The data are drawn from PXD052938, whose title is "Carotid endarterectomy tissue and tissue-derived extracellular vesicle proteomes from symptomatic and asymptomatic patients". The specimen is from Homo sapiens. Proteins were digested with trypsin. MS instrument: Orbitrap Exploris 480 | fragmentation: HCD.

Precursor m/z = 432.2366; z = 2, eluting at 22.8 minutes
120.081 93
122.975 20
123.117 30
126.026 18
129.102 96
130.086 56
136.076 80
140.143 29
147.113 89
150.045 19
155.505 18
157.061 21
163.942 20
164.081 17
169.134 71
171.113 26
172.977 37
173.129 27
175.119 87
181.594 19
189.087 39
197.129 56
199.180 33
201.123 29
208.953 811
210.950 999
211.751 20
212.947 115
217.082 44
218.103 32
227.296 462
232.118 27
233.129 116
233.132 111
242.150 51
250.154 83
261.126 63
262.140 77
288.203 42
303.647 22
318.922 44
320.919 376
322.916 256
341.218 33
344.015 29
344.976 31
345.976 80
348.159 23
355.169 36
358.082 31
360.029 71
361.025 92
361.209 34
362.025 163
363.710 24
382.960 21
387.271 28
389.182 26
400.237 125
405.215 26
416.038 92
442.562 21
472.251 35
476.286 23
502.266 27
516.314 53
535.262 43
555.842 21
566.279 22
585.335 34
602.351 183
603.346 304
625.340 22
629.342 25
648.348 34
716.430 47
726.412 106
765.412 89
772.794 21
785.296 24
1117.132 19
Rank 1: M[Oxidation]LSEVLR, strong, 90%
Mods: oxidation on M1
Share of listed intensity explained: 14%
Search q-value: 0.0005
Protein match: Platelet endothelial cell adhesion molecule (PECAM1, P16284)
Species: Homo sapiens
Neutral mass: 862.459 Da
Assignments: 603.346 [y5]; 400.237 [precursor-CH4SO^2]; 233.132 [a2]; 175.119 [y1]; 261.126 [b2]; 197.129 [b2-CH4SO]; 516.314 [y4]; 716.430 [y6]; 288.203 [y2]; 585.335 [y5-H2O]; 387.271 [y3]; 348.159 [b3]